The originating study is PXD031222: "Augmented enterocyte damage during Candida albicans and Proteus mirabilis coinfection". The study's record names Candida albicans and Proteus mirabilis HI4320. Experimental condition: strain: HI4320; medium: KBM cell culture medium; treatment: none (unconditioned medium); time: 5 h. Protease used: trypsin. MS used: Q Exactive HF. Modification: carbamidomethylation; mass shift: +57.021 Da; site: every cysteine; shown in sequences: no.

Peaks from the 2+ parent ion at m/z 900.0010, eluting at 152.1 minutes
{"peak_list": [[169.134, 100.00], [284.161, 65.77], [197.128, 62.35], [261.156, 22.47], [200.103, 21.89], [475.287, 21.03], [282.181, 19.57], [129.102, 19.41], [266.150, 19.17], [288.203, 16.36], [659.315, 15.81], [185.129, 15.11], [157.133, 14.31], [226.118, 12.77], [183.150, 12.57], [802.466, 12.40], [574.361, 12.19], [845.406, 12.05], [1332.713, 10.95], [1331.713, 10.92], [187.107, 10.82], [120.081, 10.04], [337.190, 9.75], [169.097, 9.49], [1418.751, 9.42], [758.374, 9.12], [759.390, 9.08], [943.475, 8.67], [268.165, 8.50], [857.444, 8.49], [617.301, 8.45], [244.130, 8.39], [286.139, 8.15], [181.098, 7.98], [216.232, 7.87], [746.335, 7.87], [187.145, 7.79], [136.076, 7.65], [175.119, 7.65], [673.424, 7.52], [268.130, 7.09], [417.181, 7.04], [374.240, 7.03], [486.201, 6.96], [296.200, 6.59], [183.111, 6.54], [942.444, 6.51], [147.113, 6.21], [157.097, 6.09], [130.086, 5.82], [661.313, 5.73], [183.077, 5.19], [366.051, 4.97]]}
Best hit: IAPVSPTSMLEVVTLNK
Confidence: 0.99
Competing matches: none
Mods: none
Formula: C80H139N19O25S
Precursor mass error: -2.0 ppm
Backbone bonds with an ion: 11 of 16
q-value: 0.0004
Protein: Plasmid stability/partitioning protein (PMIP34, B1VJ75)
Position in protein: 105-121
Measured neutral mass: 1797.987 Da
Peptide ends: one end was not made by the enzyme
Stretches of unproven order: I1-A2, P6-L10
Annotated peaks: y1-H2O+ = 129.102, y1-NH3+ = 130.086, y1+ = 147.113, a2+ = 157.133, b2+ = 185.129, y2-NH3+ = 244.130, y2+ = 261.156, int. PVS-H2O = 266.150, int. SPT-H2O = 268.130, int. APV = 268.165, b3+ = 282.181, int. PVS = 284.161, int. SPT = 286.139, y3+ = 374.240, int. PTSM = 417.181, y4+ = 475.287, y5+ = 574.361, y6+ = 673.424, y7+ = 802.466, y12+ = 1331.713, y12+ isotope = 1332.713, y13+ = 1418.751